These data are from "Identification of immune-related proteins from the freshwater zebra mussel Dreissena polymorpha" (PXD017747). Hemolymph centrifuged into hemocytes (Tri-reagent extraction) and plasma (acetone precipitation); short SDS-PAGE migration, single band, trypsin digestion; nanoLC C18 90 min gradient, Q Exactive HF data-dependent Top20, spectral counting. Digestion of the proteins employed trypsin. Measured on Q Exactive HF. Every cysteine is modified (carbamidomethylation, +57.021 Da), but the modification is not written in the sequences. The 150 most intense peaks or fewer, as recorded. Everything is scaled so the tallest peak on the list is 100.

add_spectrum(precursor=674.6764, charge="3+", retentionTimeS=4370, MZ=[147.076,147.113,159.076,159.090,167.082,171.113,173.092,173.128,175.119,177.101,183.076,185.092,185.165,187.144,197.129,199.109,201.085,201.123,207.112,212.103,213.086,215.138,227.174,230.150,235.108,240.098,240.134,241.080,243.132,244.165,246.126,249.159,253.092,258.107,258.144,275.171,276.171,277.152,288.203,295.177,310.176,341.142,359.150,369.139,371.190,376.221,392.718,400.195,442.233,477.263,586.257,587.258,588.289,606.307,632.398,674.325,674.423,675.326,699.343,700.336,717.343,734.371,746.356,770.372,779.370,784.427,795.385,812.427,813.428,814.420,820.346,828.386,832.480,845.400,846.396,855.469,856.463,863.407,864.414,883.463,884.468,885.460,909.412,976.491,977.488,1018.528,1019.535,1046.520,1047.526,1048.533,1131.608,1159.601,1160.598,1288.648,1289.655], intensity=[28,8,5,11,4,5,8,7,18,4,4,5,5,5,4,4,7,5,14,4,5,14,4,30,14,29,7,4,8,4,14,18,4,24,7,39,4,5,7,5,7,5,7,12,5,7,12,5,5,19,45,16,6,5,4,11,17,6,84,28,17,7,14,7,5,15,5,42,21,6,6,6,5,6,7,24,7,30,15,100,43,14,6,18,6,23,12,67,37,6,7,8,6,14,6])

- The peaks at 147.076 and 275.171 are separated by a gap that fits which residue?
  They sit 128.095 apart, and that matches lysine (K) (residue mass 128.095).

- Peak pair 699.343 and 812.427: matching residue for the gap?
  Between the peaks lies a gap of 113.084, matching leucine or isoleucine (L/I), for which the residue mass is 113.084.

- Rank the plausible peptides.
  NERADLIAYLEQETTKQ
Match confidence: 99%

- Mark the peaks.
  147.076 (y1), 207.112 (int AY-CO), 215.138 (int LE-CO), 227.174 (int LI), 230.150 (int TK), 235.108 (int AY), 240.098 (int EQ-H2O), 243.132 (int LE), 249.159 (int YL-CO), 258.107 (int EQ), 258.144 (y2-NH3), 275.171 (y2), 277.152 (int YL), 371.190 (int LEQ), 376.221 (y3), 400.195 (b3), 442.233 (b8++), 477.263 (y4), 586.257 (b5), 587.258 (b5 isotope), 588.289 (y5-H2O), 606.307 (y5), 699.343 (b6), 700.336 (b12-NH3++), 717.343 (y6-NH3), 734.371 (y6), 784.427 (a7), 795.385 (b7-NH3), 812.427 (b7), 813.428 (b7 isotope), 845.400 (y7-H2O), 846.396 (y7-NH3), 855.469 (a8), 863.407 (y7), 864.414 (y7 isotope), 883.463 (b8), 884.468 (b8 isotope), 976.491 (y8), 977.488 (y8 isotope), 1018.528 (a9), 1019.535 (a9 isotope), 1046.520 (b9), 1047.526 (b9 isotope), 1048.533 (b9 2nd isotope), 1131.608 (a10), 1159.601 (b10), 1160.598 (b10 isotope), 1288.648 (b11), 1289.655 (b11 isotope)